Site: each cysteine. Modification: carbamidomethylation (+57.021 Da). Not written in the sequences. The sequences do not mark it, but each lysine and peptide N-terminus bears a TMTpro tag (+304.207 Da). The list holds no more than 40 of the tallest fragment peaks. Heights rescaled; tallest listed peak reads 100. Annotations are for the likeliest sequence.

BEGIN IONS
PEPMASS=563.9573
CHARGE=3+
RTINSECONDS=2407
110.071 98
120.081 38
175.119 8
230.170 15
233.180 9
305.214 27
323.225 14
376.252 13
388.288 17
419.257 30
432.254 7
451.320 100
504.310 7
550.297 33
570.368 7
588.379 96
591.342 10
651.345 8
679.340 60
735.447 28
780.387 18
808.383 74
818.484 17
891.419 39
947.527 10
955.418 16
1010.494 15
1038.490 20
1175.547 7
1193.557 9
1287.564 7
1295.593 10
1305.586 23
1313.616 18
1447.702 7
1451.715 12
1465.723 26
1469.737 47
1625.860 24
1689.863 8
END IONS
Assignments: y1 +K at 451.320; y2 +H at 588.379; y3 +F at 735.447; b1 +N at 419.257; b2 +M at 550.297; b3 +E at 679.340; b4 +E at 808.383; b5 +M[Oxidation] at 955.418; y2-H2O at 570.368; y4-CH4SO at 818.484; y5-CH4SO at 947.527; b5-CH4SO at 891.419; b6-CH4SO at 1038.490; b7-CH4SO at 1175.547; a3 at 651.345; a4 at 780.387; parent at 1689.863; immonium H at 110.071; immonium F at 120.081; intact tag at 305.214
Top hit: NMEEM[Oxidation]FHK [99%]
Chemical formula: C61[13C]14H118N14[15N]4O21S2 | Calculated mass: 1688.8511 Da | Precursor mass error: -0.6 ppm | Backbone bonds with an ion: 7 of 7 | Source protein: Voltage-dependent calcium channel subunit alpha-2/delta-3 (Cacna2d3, Q8CFG5) | Residues: 94-101 | Measured neutral mass: 1688.850 Da | Order not fixed by the main ion series: none

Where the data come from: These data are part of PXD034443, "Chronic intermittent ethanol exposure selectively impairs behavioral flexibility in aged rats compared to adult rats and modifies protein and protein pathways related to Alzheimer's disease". The biological material was derived from Rattus norvegicus. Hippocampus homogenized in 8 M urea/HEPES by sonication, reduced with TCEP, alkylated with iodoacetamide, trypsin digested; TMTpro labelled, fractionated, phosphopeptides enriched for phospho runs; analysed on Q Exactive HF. The sample: material: hippocampus; time: aged (70 weeks old at start); tmt mix: ethanol gavage and water gavage rats; fraction: 23. The proteins were cleaved with trypsin. The spectra were recorded on Q Exactive HF.